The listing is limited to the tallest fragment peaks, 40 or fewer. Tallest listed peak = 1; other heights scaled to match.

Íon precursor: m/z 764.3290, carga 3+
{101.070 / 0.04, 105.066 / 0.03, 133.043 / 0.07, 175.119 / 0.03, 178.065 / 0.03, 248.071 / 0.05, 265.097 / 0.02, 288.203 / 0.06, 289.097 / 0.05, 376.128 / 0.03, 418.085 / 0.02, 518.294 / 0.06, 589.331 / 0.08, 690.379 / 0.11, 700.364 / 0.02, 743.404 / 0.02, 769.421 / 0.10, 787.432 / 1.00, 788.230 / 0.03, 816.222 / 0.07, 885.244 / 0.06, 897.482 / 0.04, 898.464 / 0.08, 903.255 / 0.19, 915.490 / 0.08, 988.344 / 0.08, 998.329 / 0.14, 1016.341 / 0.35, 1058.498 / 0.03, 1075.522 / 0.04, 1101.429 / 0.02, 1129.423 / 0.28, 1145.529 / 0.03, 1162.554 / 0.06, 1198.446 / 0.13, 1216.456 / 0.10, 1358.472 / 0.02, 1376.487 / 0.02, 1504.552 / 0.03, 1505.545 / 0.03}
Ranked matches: {"C[Pyro-carbamidomethyl]GGC[Carbamidomethyl]C[Carbamidomethyl]THSLLSC[Carbamidomethyl]QPTATEIR": "70%"}
Precursor neutral mass: 2289.965 Da
Fragment matches:
m/z 101.070: imm(Q)
m/z 133.043: imm(C(cam))
m/z 175.119: y1
m/z 248.071: SC[Carbamidomethyl] internal
m/z 288.203: y2
m/z 289.097: C[Carbamidomethyl]Q internal
m/z 376.128: SC[Carbamidomethyl]Q internal
m/z 418.085: b4
m/z 518.294: y4
m/z 589.331: y5
m/z 690.379: y6
m/z 769.421: y7-H2O
m/z 787.432: y7
m/z 788.230: a7
m/z 816.222: b7
m/z 885.244: b8-H2O
m/z 897.482: y8-H2O
m/z 898.464: y8-NH3
m/z 903.255: b8
m/z 915.490: y8
m/z 988.344: a9
m/z 998.329: b9-H2O
m/z 1016.341: b9
m/z 1058.498: y9-NH3
m/z 1075.522: y9
m/z 1101.429: a10
m/z 1129.423: b10
m/z 1145.529: y10-NH3
m/z 1162.554: y10
m/z 1198.446: b11-H2O
m/z 1216.456: b11
m/z 1358.472: b12-H2O
m/z 1376.487: b12
m/z 1504.552: b13
m/z 1505.545: b13 isotope

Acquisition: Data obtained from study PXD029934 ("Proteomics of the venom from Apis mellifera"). The origin of the sample is Apis mellifera. Sample details: material: crude venom. Protease for the digest: trypsin. The measurements were made on Q Exactive HF-X.